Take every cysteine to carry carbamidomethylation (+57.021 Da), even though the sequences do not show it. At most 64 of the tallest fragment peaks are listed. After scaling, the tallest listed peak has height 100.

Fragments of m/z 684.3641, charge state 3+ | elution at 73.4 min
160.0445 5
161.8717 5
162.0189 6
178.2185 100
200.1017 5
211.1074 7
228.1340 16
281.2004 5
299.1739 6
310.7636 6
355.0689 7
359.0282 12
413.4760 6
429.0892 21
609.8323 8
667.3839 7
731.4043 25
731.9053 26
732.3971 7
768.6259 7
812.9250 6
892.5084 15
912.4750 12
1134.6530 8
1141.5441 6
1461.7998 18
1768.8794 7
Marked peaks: 892.5084 y8, 1134.6530 y9, 1461.7998 y12, 731.4043 y12(2+), 812.9250 y13(2+), 912.4750 y16(2+), 228.1340 b2, 299.1739 b3, 211.1074 b2-NH3, 1141.5441 b10-H2O, 200.1017 int. AGA, 731.9053 y12(2+) iso1
Matches:
* VQAGAYPTEK(gg)GLSFLEVK - 0.90
Modifications: a diglycine remnant of ubiquitin on K10; Formula: C93H147N23O29; Explained intensity: 42%; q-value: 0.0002; Taxon: Homo sapiens; Precursor neutral mass: 2050.070 Da; Residues whose order the peaks leave open: V1-Q2, G4-A5, P7-E9, G11-K18

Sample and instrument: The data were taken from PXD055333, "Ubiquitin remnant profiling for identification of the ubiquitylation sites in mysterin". Species sampled: Homo sapiens. Sample details: strain: HEK293T; material: cells; genotype: mysterin RING finger mutant (H4014N) overexpression; extract: K-ε-GG ubiquitin remnant peptide enrichment. Digestion of the proteins employed trypsin. Spectra from Orbitrap Fusion Lumos, fragmentation method HCD.